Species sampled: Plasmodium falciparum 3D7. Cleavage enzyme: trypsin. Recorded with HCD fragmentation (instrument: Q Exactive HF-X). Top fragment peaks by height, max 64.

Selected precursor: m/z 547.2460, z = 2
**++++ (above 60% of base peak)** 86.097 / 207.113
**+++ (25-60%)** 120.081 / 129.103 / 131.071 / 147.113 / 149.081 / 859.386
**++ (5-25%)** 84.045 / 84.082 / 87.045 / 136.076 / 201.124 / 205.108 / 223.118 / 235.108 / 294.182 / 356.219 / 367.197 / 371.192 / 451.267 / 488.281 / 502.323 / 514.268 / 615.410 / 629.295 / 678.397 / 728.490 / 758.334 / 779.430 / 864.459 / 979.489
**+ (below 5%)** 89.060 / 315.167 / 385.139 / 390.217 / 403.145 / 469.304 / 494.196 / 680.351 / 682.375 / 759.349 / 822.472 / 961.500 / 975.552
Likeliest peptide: SFTEDGYFK (confidence 0.99)
Mods: none
Share of listed intensity explained: 47%
Protein's organism: Plasmodium falciparum
Residues whose order the peaks leave open: S1-F2, G6-Y7
Interpreted peaks:
147.11  y1 +K
294.18  y2 +F
514.27  y4 +GY
629.30  y5 +D
758.33  y6 +E
859.39  y7 +T
235.11  b2 +SF
129.10  y1-H2O
207.11  a2
403.15  int TEDG
84.05  E-H2O immonium
84.08  K-NH3 immonium
120.08  F immonium
136.08  Y immonium